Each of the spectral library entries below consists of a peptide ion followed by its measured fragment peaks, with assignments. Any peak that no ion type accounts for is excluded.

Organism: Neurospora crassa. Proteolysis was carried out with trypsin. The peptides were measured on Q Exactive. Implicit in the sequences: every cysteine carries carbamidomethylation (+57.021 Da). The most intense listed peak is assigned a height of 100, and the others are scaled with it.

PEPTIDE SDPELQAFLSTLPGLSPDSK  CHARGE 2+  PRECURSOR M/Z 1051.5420
- 101.072 (6) Q immonium
- 120.081 (49) F immonium
- 129.103 (25) y1-H2O
- 130.087 (4) y1-NH3
- 147.113 (13) y1
- 216.134 (5) y2-H2O
- 234.145 (30) y2
- 268.166 (5) int. LPG
- 300.119 (17) b3
- 312.194 (4) int. TLP
- 313.187 (10) int. LQA
- 340.189 (35) int. PEL
- 342.130 (4) int. DPE
- 347.171 (5) int. QAF
- 349.171 (4) y3
- 355.199 (12) int. PGLS
- 428.215 (5) y4-H2O
- 429.164 (18) b4
- 446.226 (61) y4
- 468.243 (27) int. PELQ
- 515.246 (6) y5-H2O
- 524.235 (5) b5-H2O
- 533.258 (33) y5
- 539.283 (6) int. PELQA
- 542.247 (23) b5
- 567.275 (15) int. PGLSPD
- 646.337 (5) y6
- 670.307 (5) b6
- 686.353 (5) int. PELQAF
- 703.356 (5) y7
- 741.342 (14) b7
- 782.400 (6) y8-H2O
- 800.417 (100) y8
- 888.400 (11) b8
- 913.491 (13) y9
- 1001.492 (4) b9
- 1014.535 (6) y10
- 1101.568 (15) y11
- 1214.649 (11) y12
Conf.: 99%

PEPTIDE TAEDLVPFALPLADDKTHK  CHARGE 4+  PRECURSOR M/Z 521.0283
- 102.056 (4) E immonium
- 110.072 (27) H immonium
- 120.081 (85) F immonium
- 129.103 (33) y1-H2O
- 130.087 (10) y1-NH3
- 145.098 (26) a2
- 147.113 (20) y1
- 155.082 (10) b2-H2O
- 173.092 (31) b2
- 266.162 (10) y2-H2O
- 282.181 (9) int. ALP
- 284.172 (12) y2
- 302.136 (4) b3
- 316.115 (15) int. AED
- 316.166 (100) int. PFA
- 385.221 (11) y3
- 397.208 (11) int. PLAD
- 399.153 (11) b4-H2O
- 417.162 (30) b4
- 429.250 (26) int. PFAL
- 464.250 (4) y8 2+
- 502.251 (9) a5
- 503.769 (8) y9-H2O 2+
- 512.237 (22) b5-H2O
- 512.776 (46) y9 2+
- 526.301 (9) int. PFALP
- 530.244 (23) b5
- 628.341 (13) y5
- 629.319 (3) b6
- 743.368 (17) y6
- 796.396 (4) y7-H2O
- 814.406 (26) y7
- 927.486 (10) y8
- 1006.524 (10) y9-H2O
- 1024.547 (50) y9
- 1137.627 (4) y10
Conf.: 99%

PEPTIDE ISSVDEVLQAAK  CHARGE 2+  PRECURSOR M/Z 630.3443
- 101.072 (10) Q immonium
- 129.103 (61) y1-H2O
- 130.087 (28) y1-NH3
- 147.113 (36) y1
- 173.129 (100) a2
- 183.113 (34) b2-H2O
- 200.141 (5) y2-H2O
- 201.124 (77) b2
- 218.151 (21) y2
- 270.146 (69) b3-H2O
- 284.125 (8) int. SVD-H2O
- 288.156 (12) b3
- 289.187 (43) y3
- 302.134 (12) int. SVD
- 313.187 (21) int. LQA
- 341.220 (18) int. VLQ
- 344.146 (62) int. VDE
- 384.224 (5) int. LQAA
- 389.164 (5) int. SSVD
- 399.237 (16) y4-H2O
- 400.220 (28) y4-NH3
- 417.247 (39) y4
- 431.178 (16) int. SVDE
- 443.216 (5) int. VDEV
- 457.231 (20) int. DEVL
- 530.329 (61) y5
- 730.359 (5) b7
- 758.438 (33) y7
- 856.449 (9) y8-NH3
- 873.470 (83) y8
- 972.526 (11) y9
- 1059.567 (24) y10
- 1146.601 (21) y11
Conf.: 99%

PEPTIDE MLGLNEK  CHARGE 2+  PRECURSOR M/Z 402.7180
- 101.108 (2) K immonium
- 102.056 (4) E immonium
- 104.054 (68) M immonium
- 129.103 (47) y1-H2O
- 130.087 (19) y1-NH3
- 147.113 (22) y1
- 217.137 (100) a2
- 245.132 (4) b2
- 258.145 (23) y2-H2O
- 276.154 (14) y2
- 284.197 (2) int. LGL
- 285.156 (17) int. GLN
- 373.172 (15) y3-NH3
- 390.200 (22) y3
- 414.201 (9) int. GLNE
- 503.280 (3) y4
- 543.277 (3) y5-NH3
- 560.305 (56) y5
- 673.385 (21) y6
Conf.: 99%